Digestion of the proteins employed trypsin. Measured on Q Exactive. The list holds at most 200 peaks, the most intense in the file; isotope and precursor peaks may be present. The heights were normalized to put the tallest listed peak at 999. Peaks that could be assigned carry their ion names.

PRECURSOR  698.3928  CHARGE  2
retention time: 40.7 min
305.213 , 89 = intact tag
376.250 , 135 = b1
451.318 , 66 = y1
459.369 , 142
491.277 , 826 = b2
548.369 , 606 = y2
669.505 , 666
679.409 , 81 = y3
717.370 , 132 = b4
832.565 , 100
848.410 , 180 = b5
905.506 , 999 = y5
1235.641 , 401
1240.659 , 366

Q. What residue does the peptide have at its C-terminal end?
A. The residue is lysine (K).

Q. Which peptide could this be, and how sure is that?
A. (tmtpro)-ADPEMPK(tmtpro)
Match probability: 99%

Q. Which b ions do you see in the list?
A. b1, b2, b4 and b5.

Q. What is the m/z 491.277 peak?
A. The annotation at m/z 491.277 is b2, which stands for the first 2 residues (AD), charge 1+.